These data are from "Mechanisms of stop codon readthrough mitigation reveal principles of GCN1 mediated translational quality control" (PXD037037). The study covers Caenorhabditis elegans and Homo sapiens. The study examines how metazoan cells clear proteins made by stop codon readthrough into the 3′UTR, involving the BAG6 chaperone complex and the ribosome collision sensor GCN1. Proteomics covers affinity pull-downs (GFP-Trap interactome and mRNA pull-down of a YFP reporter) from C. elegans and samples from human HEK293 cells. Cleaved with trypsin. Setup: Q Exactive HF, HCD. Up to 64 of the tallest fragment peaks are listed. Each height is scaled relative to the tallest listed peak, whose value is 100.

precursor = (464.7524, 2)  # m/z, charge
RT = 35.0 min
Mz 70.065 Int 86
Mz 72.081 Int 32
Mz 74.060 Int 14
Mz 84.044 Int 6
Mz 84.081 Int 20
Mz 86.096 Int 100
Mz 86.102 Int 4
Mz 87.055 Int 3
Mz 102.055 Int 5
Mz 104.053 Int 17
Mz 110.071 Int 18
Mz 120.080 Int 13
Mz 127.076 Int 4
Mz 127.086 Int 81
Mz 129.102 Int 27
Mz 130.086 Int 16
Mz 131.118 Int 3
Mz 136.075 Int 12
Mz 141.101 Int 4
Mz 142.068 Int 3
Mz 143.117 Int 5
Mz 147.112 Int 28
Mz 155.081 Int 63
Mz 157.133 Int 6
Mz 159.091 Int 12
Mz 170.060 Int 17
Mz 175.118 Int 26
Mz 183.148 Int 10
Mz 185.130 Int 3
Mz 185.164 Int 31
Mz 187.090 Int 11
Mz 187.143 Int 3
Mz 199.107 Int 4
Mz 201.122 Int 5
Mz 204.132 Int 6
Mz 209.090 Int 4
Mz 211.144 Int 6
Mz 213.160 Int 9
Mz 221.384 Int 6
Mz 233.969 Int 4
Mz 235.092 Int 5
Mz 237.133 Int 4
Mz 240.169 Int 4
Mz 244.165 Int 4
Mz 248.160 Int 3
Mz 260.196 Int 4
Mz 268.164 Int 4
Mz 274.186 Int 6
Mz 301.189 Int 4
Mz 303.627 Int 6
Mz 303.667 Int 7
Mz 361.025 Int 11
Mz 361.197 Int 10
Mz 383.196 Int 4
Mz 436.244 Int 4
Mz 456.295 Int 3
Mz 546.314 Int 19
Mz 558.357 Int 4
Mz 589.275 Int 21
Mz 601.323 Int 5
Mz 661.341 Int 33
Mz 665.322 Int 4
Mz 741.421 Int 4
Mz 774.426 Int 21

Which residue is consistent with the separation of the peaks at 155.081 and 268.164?
For a gap of 113.083, the match is leucine or isoleucine (L/I), with residue mass 113.084.

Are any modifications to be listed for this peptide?
Yes, carbamidomethylation on K5.

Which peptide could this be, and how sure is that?
GPLDK[+57.0215]WR
Estimated probability: 0.90

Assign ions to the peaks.
ion	m/z
y1	175.118
y2	361.197
y3	546.314
y4	661.341
y5	774.426
y6++	436.244
b2	155.081
b3	268.164
b4	383.196
a2	127.086
a3	240.169
int. PL-CO	183.148
int. PL	211.144
Imm-P	70.065
Imm-L/I	86.096
Imm-W	159.091

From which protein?
Ribosomal protein uL16-like (RPL10L, Q96L21, Homo sapiens), residues 204 to 210; it is shared, with other genes numbering 1.

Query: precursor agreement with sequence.
The theoretical value, m/z 464.7536, yields a relative error of -2.6 ppm.

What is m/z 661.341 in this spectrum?
m/z 661.341 corresponds to y4, i.e. the last 4 residues (DKWR), charge 1+.